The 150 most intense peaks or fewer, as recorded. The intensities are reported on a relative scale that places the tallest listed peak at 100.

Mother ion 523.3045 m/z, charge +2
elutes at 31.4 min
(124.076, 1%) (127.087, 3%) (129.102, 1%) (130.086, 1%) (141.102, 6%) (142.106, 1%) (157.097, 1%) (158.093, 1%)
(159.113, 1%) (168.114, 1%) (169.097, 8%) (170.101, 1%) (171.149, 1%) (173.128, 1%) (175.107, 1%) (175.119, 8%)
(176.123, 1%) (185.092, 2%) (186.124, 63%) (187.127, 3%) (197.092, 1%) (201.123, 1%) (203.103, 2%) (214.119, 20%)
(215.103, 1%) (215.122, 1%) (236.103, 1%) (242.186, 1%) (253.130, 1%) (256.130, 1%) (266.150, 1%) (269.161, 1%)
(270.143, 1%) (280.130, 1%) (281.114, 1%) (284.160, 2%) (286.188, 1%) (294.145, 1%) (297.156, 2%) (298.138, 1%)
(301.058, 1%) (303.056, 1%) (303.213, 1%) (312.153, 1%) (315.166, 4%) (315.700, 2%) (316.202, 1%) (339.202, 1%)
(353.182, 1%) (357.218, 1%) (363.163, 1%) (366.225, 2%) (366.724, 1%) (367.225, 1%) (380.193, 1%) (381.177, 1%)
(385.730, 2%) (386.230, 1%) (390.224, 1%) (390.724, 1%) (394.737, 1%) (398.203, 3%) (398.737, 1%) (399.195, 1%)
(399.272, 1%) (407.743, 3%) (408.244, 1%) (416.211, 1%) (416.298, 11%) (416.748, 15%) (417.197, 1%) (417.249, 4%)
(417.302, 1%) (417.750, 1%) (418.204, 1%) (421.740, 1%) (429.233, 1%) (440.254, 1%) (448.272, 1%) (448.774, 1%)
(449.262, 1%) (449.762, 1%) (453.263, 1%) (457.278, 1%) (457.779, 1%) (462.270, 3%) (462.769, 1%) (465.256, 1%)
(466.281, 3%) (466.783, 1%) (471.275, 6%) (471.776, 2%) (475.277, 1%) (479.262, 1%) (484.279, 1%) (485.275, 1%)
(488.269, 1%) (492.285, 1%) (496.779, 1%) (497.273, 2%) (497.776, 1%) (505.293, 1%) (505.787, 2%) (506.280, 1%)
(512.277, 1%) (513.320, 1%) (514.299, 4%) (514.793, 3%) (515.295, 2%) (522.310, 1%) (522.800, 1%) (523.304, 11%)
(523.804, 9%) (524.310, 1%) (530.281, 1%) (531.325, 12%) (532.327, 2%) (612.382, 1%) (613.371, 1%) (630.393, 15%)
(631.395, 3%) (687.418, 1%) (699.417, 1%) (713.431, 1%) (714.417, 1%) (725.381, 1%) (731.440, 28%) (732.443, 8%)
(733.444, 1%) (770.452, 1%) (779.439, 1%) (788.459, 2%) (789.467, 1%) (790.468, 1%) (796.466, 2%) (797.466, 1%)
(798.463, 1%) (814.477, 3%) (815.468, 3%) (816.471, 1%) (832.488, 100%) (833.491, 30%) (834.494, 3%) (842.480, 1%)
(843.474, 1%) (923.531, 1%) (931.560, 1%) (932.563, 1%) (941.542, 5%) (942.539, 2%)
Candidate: NVTTVDLKR [high]
Mods: none
Molecular formula: C44H80N14O15
Calculated mass: 1044.5928 Da
Precursor error: +1.6 ppm
Bond coverage: 8 of 8
Neutral mass: 1044.594 Da
Residues the ladder does not order: none
Fragment assignments: {"158.093": "y1-NH3", "173.128": "internal VT-CO", "175.107": "internal TT-CO", "175.119": "y1", "176.123": "y1 iso1", "185.092": "internal TT-H2O", "186.124": "a2", "187.127": "a2 iso1", "197.092": "b2-NH3", "201.123": "internal VT", "203.103": "internal TT", "214.119": "b2", "215.103": "internal VD", "215.122": "b2 iso1", "242.186": "internal LK", "286.188": "y2-NH3", "297.156": "b3-H2O", "298.138": "b3-NH3", "303.213": "y2", "315.166": "b3", "315.700": "y5++", "316.202": "y5++ iso1", "357.218": "y6-H2O++", "366.225": "y6++", "366.724": "y6++ iso1", "398.203": "b4-H2O", "399.272": "y3-NH3", "407.743": "y7-H2O++", "408.244": "y7-H2O++ iso1", "416.211": "b4", "416.298": "y3", "416.748": "y7++", "417.197": "internal TTVD", "417.249": "y7++ iso1", "417.750": "y7++ iso2", "429.233": "internal TVDL", "457.278": "y8-H2O++", "457.779": "y8-H2O++ iso1", "466.281": "y8++", "466.783": "y8++ iso1", "497.273": "b5-H2O", "514.299": "p-H2O++", "514.793": "p-NH3++", "515.295": "p-NH3++ iso1", "523.304": "p++", "523.804": "p++ iso1", "524.310": "p++ iso2", "531.325": "y4", "532.327": "y4 iso1", "612.382": "y5-H2O", "613.371": "y5-NH3", "630.393": "y5", "631.395": "y5 iso1", "713.431": "y6-H2O", "714.417": "y6-NH3", "725.381": "b7-H2O", "731.440": "y6", "732.443": "y6 iso1", "733.444": "y6 iso2", "814.477": "y7-H2O", "815.468": "y7-NH3", "816.471": "y7-NH3 iso1", "832.488": "y7", "833.491": "y7 iso1", "834.494": "y7 iso2", "931.560": "y8", "932.563": "y8 iso1"}

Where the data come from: Biological source: Homo sapiens. Ion dissociation was performed by HCD.